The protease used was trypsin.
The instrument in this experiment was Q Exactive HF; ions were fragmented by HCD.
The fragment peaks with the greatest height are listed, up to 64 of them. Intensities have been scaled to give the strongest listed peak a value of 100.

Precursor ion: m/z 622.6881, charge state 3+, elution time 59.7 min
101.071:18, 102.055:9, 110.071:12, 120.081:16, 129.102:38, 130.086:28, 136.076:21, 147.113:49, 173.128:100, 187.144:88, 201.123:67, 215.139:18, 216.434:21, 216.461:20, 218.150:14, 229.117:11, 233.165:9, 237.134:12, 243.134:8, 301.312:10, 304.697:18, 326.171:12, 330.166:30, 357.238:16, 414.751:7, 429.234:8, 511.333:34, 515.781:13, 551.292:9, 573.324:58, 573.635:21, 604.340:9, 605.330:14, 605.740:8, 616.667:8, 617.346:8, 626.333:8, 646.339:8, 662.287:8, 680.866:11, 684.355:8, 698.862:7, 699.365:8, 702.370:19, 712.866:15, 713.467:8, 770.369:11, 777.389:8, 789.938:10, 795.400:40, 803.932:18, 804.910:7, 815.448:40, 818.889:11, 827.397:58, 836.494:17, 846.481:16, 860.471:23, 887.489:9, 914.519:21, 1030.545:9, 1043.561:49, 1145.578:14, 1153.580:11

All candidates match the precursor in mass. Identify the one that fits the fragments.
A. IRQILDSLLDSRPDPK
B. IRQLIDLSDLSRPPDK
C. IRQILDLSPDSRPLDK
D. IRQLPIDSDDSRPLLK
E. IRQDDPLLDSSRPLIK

Pick D, IRQLPIDSDDSRPLLK. Looking at matched b and y ions, we get 4 for A, 4 for B, 3 for C, 15 for D and 8 for E.

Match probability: 99%
Ions assigned: 101.07 (Q immonium) | 129.10 (y1-H2O+) | 130.09 (y1-NH3+) | 147.11 (y1+) | 187.14 (y3++) | 304.70 (b5++) | 326.17 (int(PID)) | 357.24 (y6++) | 414.75 (y7++) | 511.33 (b4+) | 515.78 (y9++) | 698.86 (b12++) | 699.37 (b12++ isotope) | 713.47 (y6+) | 803.93 (b14++) | 836.49 (b7+) | 860.47 (b15++) | 1030.55 (y9+) | 1145.58 (y10+) | 1153.58 (b10+)
Probably mixed in: TVEVLEPEVTK, 2+, precursor 622.34. Ions: 201.12 (b2+) | 330.17 (b3+) | 429.23 (b4+) | 573.32 (y5+) | 702.37 (y6+) | 815.45 (y7+) | 914.52 (y8+) | 1043.56 (y9+)